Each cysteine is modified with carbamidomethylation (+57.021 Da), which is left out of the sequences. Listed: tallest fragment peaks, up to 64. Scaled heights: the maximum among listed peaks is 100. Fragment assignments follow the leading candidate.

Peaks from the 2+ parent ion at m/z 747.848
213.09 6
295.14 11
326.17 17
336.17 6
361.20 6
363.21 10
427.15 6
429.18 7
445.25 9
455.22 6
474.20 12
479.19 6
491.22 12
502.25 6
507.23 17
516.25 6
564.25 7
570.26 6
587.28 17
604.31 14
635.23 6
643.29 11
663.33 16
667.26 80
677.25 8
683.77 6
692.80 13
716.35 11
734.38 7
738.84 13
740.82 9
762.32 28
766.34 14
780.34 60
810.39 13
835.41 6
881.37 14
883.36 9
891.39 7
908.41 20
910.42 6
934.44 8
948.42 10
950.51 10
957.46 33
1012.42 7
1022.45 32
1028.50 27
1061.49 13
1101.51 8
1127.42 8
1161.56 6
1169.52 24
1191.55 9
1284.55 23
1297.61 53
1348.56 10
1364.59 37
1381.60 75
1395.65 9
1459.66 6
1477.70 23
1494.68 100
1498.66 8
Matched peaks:
507.23	y4
667.26	y5
780.34	y6
908.41	y7
1022.45	y8
1169.52	y9
1284.55	y10
1381.60	y11
326.17	b3
587.28	b5
891.39	y7-NH3
1364.59	y11-NH3
455.22	b4-H2O
570.26	b5-NH3
738.84	p-H2O(2+)
1494.68	p
213.09	PD internal
474.20	PDFN internal
Peptide call: LPDFNQICSNMR, probability 99%
Modified residues: only the fixed ones
Monoisotopic mass: 1493.6755 Da
Intensity explained: 51%
Cleavages seen: 8 of 11
Source protein: Mitochondrial-processing peptidase subunit beta (Pmpcb, Q9CXT8)
Neutral mass: 1493.681 Da
Order not fixed by the main ion series: S9-R12

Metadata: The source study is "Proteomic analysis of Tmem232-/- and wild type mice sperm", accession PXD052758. Taxon: Mus musculus. Protease: trypsin. Instrument for these spectra: timsTOF Pro. Fragment m/z values are singly charged equivalents where a charge could be assigned, and as recorded otherwise.